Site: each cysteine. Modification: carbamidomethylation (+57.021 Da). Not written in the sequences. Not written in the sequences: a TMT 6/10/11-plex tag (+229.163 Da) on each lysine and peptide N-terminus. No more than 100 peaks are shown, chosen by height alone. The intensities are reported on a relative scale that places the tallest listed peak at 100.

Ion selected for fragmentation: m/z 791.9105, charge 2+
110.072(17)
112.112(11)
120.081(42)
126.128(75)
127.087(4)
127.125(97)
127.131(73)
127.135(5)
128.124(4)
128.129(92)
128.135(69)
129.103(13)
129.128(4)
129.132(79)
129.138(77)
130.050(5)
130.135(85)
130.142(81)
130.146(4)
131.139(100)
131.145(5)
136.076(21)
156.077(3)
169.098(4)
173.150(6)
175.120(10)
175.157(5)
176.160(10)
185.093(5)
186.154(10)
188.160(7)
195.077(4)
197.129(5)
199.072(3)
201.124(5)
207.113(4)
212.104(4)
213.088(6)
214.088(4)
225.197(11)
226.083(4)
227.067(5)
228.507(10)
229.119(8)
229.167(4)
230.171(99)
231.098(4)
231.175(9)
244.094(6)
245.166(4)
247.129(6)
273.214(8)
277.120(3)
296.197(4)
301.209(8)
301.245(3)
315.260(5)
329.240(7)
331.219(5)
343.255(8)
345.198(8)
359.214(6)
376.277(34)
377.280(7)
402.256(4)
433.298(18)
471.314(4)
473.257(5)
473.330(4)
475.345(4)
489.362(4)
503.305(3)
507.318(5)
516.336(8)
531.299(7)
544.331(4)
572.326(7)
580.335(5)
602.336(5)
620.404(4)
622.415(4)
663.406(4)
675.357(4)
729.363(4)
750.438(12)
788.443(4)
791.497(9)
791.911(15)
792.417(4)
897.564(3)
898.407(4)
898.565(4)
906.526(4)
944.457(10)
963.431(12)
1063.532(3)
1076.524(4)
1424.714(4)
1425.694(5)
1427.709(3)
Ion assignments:
mz,ion
376.277,y1
507.318,y2
620.404,y3
301.209,b1
402.256,b2
531.299,b3
602.336,b4
963.431,b7
1076.524,b8
273.214,a1
503.305,a3
230.171,tag ion
126.128,tag reporter
127.125,tag reporter
127.131,tag reporter
127.135,tag reporter
128.124,tag reporter
128.129,tag reporter
128.135,tag reporter
129.128,tag reporter
129.132,tag reporter
129.138,tag reporter
130.135,tag reporter
130.142,tag reporter
130.146,tag reporter
131.139,tag reporter
131.145,tag reporter
231.175,tag ion 13C
377.280,y1 13C
First choice: ATEAMDDIMK
Match confidence: very likely
Next best: none close
Modified residues: only the fixed ones | Elemental formula: C61[13C]8H117N13[15N]2O22S2 | Bond coverage: 7 of 9 | Protein match: Dynamin-related protein DNM1 (DNM1, P54861) | Observed mass: 1581.806 Da | Residues whose order the peaks leave open: M5-D7

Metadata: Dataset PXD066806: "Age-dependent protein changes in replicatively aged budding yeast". Origin (species): Saccharomyces cerevisiae. Experimental condition: strain: BY4743 (diploid); material: isolated nuclei. Cleavage enzyme: trypsin. Mass spectrometer: Q Exactive.